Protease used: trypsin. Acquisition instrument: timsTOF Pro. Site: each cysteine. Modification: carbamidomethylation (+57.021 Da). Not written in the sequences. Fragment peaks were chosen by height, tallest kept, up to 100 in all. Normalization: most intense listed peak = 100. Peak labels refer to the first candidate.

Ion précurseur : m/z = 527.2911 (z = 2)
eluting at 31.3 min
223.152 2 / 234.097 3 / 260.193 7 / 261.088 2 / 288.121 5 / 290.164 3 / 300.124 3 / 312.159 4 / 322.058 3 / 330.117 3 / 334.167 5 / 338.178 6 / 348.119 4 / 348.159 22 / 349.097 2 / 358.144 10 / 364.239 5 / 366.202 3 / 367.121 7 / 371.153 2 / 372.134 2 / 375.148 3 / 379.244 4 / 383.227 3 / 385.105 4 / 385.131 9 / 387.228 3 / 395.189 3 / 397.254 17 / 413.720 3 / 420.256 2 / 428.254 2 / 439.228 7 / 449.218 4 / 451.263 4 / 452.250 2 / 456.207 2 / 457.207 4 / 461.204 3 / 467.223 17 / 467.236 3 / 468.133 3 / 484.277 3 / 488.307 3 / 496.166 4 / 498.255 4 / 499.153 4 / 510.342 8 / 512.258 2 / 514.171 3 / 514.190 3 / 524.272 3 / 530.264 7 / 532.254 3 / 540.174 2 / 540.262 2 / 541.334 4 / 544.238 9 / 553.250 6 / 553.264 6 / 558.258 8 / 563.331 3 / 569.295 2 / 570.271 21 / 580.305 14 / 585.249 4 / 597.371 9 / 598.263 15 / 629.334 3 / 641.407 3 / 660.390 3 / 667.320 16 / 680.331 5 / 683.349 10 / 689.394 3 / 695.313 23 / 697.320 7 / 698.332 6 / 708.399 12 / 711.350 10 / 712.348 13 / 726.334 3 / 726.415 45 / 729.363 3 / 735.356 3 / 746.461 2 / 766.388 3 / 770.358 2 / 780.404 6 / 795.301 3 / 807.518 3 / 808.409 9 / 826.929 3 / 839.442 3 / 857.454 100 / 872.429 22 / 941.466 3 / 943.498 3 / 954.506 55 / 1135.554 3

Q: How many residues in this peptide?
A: Number of residues: 9.

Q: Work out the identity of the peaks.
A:
| m/z | ion |
|---|---|
| 260.193 | y2 +LK |
| 397.254 | y3 +H |
| 510.342 | y4 +L |
| 597.371 | y5 +S |
| 726.415 | y6 +E |
| 857.454 | y7 +M |
| 954.506 | y8 +P |
| 457.207 | b4 |
| 544.238 | b5 +S |
| 379.244 | y3-H2O |
| 708.399 | y6-H2O |
| 839.442 | y7-H2O |
| 348.119 | internal MES |
| 358.144 | internal PME |
| 451.263 | internal SLHL |
| 461.204 | internal MESL |
| 467.223 | internal ESLH |
| 558.258 | internal PMESL |
| 695.313 | internal PMESLH |

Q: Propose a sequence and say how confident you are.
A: VPMESLHLK
Confidence: 99%
Not ruled out: -

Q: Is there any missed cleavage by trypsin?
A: No, none.

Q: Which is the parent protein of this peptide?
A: ZP domain-containing protein (GSONMT00023065001, A0A060Z557, Oncorhynchus mykiss), residues 93 to 101 (other genes whose proteins hold it: 1).

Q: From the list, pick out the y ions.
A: y2, y3, y4, y5, y6, y7 and y8.

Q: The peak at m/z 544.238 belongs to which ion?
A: m/z 544.238 is assigned as b5, that is, the first 5 residues (VPMES), charge 1+.